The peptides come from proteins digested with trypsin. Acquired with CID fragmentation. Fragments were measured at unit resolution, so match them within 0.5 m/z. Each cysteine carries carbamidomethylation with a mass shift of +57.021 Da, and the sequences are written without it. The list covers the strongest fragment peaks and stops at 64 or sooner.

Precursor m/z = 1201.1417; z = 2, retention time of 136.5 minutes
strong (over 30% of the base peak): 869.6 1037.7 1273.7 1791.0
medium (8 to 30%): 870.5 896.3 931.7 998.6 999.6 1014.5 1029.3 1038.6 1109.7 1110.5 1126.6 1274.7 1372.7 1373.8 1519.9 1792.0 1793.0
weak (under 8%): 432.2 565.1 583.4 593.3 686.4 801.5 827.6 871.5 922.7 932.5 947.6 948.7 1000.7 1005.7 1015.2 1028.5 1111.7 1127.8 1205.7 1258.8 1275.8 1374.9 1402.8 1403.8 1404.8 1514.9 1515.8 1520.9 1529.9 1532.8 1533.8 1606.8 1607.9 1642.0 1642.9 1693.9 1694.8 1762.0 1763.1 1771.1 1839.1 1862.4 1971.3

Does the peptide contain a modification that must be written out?
None.

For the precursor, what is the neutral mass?
Using (m/z − 1.00728) × 2, the mass is 2400.269 Da.

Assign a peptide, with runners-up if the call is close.
* LTLPDAPSSFVFQEPNLLAWR	strong

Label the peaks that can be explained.
432.2 y3
583.4 a6
593.3 b6-H2O
869.6 y7
870.5 y7+i
896.3 y15(2+)
931.7 y16(2+)
998.6 y8
999.6 y8+i
1037.7 y18(2+)
1109.7 y9-NH3
1126.6 y9
1127.8 y9+i
1273.7 y10
1274.7 y10+i
1372.7 y11
1373.8 y11+i
1403.8 b13
1404.8 b13+i
1514.9 b14-H2O
1519.9 y12
1520.9 y12+i
1532.8 b14
1533.8 b14+i
1606.8 y13
1607.9 y13+i
1693.9 y14
1694.8 y14+i
1791.0 y15
1792.0 y15+i
1839.1 b17-H2O